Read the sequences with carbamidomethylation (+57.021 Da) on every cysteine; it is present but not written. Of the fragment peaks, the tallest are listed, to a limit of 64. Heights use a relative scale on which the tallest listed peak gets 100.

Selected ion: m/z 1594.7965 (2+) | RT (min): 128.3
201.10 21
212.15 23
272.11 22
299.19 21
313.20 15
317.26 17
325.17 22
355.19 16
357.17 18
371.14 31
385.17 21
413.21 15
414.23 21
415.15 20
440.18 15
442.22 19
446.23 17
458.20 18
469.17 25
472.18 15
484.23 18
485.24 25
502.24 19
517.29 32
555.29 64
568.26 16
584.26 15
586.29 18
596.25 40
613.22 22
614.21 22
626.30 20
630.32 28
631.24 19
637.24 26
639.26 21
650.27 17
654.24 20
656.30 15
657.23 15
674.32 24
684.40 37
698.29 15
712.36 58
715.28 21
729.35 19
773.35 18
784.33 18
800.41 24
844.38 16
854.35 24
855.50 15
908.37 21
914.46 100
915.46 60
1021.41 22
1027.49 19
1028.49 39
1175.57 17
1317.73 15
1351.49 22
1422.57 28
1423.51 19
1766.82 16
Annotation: {"317.26": "y3 +AVK", "446.23": "y4 +E", "517.29": "y5 +A", "630.32": "y6 +I", "729.35": "y7 +V", "800.41": "y8 +A", "1766.82": "y18", "502.24": "b5", "674.32": "b7 +TA", "773.35": "b8 +V", "1351.49": "b14", "1422.57": "b15 +A", "299.19": "y3-H2O", "613.22": "y6-NH3", "712.36": "y7-NH3", "371.14": "b4-NH3", "484.23": "b5-H2O", "485.24": "b5-NH3", "586.29": "b6-NH3", "656.30": "b7-H2O", "1423.51": "b15 isotope"}
Interpretation: AKGMNTAVGDEGGYAPNLGSNAEALAVIAEAVK
Assignment confidence: 90%
Close rivals: none close
Error: -1.1 ppm | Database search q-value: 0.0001 | Protein's organism: Escherichia coli | Precursor neutral mass: 3187.578 Da

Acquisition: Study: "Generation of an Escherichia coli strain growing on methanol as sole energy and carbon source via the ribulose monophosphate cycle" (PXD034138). The sample under study is from Escherichia coli. Experimental condition: material: cells. Enzymatic digestion was performed using trypsin. Acquisition instrument: Orbitrap Fusion Lumos. Fragment masses are of low resolution, good to about 0.5 m/z.